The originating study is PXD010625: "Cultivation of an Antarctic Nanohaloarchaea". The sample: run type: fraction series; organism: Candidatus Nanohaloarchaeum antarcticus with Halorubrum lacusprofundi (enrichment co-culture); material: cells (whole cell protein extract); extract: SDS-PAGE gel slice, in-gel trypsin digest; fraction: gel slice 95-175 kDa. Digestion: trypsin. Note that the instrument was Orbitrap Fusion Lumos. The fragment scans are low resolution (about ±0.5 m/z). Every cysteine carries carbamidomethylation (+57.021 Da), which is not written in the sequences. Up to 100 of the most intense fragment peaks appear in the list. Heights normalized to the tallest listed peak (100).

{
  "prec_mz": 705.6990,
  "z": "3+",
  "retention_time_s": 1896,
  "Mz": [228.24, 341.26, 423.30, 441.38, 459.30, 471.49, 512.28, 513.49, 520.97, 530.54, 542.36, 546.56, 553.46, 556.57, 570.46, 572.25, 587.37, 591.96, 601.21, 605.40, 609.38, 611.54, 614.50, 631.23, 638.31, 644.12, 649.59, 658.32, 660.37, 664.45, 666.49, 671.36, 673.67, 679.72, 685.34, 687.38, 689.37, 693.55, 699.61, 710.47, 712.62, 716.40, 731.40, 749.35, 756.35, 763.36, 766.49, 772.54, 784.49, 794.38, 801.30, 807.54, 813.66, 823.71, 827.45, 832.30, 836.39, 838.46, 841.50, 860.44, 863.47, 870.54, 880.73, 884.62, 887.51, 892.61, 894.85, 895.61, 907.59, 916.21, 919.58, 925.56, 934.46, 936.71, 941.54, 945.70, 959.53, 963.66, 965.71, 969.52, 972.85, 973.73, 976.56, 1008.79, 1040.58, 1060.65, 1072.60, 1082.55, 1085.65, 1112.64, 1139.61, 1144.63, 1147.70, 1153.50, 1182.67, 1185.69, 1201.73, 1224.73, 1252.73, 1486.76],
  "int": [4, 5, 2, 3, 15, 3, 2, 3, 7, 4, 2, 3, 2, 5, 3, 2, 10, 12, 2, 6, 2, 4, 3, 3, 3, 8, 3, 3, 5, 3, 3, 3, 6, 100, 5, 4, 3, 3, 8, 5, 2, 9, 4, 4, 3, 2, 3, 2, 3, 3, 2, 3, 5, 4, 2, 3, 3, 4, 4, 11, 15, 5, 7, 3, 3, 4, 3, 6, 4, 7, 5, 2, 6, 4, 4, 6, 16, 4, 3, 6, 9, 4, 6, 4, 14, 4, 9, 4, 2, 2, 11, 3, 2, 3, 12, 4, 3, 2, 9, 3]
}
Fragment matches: 459.30 is y5+, 587.37 is y7+ +GA, 716.40 is y8+ +E, 863.47 is y9+ +F, 976.56 is y10+ +L, 766.49 is y15++, 916.21 is y18++ +ALD, 972.85 is y19++ +N, 925.56 is b9+, 1040.58 is b10+ +D, 1139.61 is b11+ +V, 1252.73 is b12+ +L, 959.53 is y10-NH3+, 679.72 is y14-H2O++
Possible sequences:
- VANALDRGQDVLFEGAPGTGK (0.99)
Formula: C91H147N27O31
Error: -0.2 ppm
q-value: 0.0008
Precursor neutral mass: 2114.075 Da
Order not fixed by the main ion series: V1-A2, A4-D6, R7-Q9, G15-A16, P17-K21